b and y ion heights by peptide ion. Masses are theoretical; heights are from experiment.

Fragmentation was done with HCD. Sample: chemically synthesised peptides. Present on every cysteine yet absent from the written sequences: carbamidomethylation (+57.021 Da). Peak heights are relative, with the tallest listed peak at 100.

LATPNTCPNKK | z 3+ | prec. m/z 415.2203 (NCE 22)
[147.11,2] = y1 / [185.13,20] = b2 / [286.18,4] = b3 /
[431.22,4] = y7++ / [479.74,74] = y8++ / [486.30,11] = y4 /
[530.27,100] = y9++ / [565.78,45] = y10++ / [646.33,2] = y5 /
[747.38,2] = y6 / [861.42,2] = y7 / [958.48,3] = y8

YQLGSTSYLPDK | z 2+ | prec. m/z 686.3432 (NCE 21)
[292.13,91] = b2 / [359.19,35] = y3 / [405.21,22] = b3 /
[472.28,9] = y4 / [604.81,9] = y11++ / [722.37,9] = y6 /
[823.42,9] = y7 / [910.45,9] = y8 / [967.47,48] = y9 /
[1013.49,9] = b9 / [1080.56,100] = y10

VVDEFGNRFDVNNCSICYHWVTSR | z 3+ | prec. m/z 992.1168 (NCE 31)
[175.12,33] = y1 / [199.14,26] = b2 / [262.15,21] = y2 /
[314.17,27] = b3 / [363.20,49] = y3 / [393.21,21] = y6++ /
[443.21,15] = b4 / [462.27,46] = y4 / [554.75,16] = y8++ /
[590.28,14] = b5 / [611.30,12] = y9++ / [648.35,100] = y5 /
[785.41,62] = y6 / [791.85,15] = y12++ / [898.40,12] = y14++ /
[917.45,14] = b8 / [948.47,63] = y7 / [1064.52,23] = b9 /
[1108.50,91] = y8 / [1164.52,16] = y18++ / [1179.54,36] = b10 /
[1193.03,20] = y19++ / [1221.58,34] = y9 / [1266.57,16] = y20++ /
[1278.61,30] = b11 / [1308.62,50] = y10 / [1388.60,44] = y22++ /
[1392.65,27] = b12 / [1468.65,18] = y11

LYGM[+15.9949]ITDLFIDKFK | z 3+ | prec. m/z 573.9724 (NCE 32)
[147.11,19] = y1 / [277.15,27] = b2 / [294.18,34] = y2 /
[325.70,11] = y5++ / [334.18,16] = b3 / [399.23,16] = y6++ /
[422.28,44] = y3 / [455.77,11] = y7++ / [481.21,27] = b4 /
[513.29,5] = y8++ / [537.30,76] = y4 / [563.81,19] = y9++ /
[594.30,10] = b5 / [620.35,27] = y10++ / [650.39,94] = y5 /
[693.87,15] = y11++ / [713.87,6] = b12++ / [722.38,100] = y12++ /
[797.46,94] = y6 / [803.91,58] = y13++ / [810.37,39] = b7 /
[910.54,45] = y7 / [923.45,11] = b8 / [1025.57,56] = y8 /
[1070.52,3] = b9 / [1126.61,98] = y9 / [1239.70,37] = y10

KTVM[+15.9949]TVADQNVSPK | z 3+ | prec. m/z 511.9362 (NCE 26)
[147.11,4] = y1 / [230.15,1] = b2 / [238.63,4] = b4++ /
[244.17,18] = y2 / [289.15,8] = b5++ / [329.22,4] = b3 /
[331.20,32] = y3 / [336.69,6] = y6++ / [338.69,14] = b6++ /
[374.21,4] = b7++ / [394.20,7] = y7++ / [429.72,8] = y8++ /
[430.27,15] = y4 / [431.72,4] = b8++ / [476.25,12] = b4 /
[479.25,1] = y9++ / [495.75,2] = b9++ / [544.31,32] = y5 /
[552.77,5] = b10++ / [577.30,48] = b5 / [602.31,4] = b11++ /
[645.82,2] = b12++ / [672.37,20] = y6 / [676.37,32] = b6 /
[747.41,15] = b7 / [787.39,41] = y7 / [858.43,100] = y8 /
[862.43,9] = b8 / [957.50,3] = y9 / [990.49,5] = b9 /
[1104.54,5] = b10

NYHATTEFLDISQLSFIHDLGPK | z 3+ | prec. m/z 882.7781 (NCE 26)
[244.17,11] = y2 / [278.11,10] = b2 / [301.19,19] = y3 /
[414.27,28] = y4 / [415.17,42] = b3 / [463.76,11] = y8++ /
[486.21,19] = b4 / [507.27,18] = y9++ / [529.30,11] = y5 /
[563.82,16] = y10++ / [587.26,13] = b5 / [596.77,62] = b10++ /
[627.85,10] = y11++ / [653.31,15] = b11++ / [666.36,43] = y6 /
[671.36,26] = y12++ / [688.30,13] = b6 / [696.83,13] = b12++ /
[727.90,12] = y13++ / [760.85,11] = b13++ / [779.44,27] = y7 /
[817.35,31] = b7 / [926.51,42] = y8 / [964.42,25] = b8 /
[1013.54,100] = y9 / [1030.54,20] = y18++ / [1077.50,21] = b9 /
[1081.06,44] = y19++ / [1116.58,52] = y20++ / [1126.63,54] = y10 /
[1173.57,12] = b20++ / [1185.11,23] = y21++ / [1192.53,57] = b10 /
[1254.68,9] = y11 / [1305.61,21] = b11 / [1341.72,45] = y12 /
[1392.64,13] = b12 / [1569.83,8] = y14

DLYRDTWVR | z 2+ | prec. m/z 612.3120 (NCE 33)
[175.12,48] = y1 / [229.12,9] = b2 / [274.19,4] = y2 /
[392.18,1] = b3 / [416.72,2] = y6++ / [460.27,4] = y3 /
[475.72,1] = b7++ / [498.26,6] = y7++ / [548.28,8] = b4 /
[554.80,100] = y8++ / [561.31,34] = y4 / [663.31,23] = b5 /
[676.34,16] = y5 / [764.36,7] = b6 / [950.44,16] = b7 /
[1049.51,13] = b8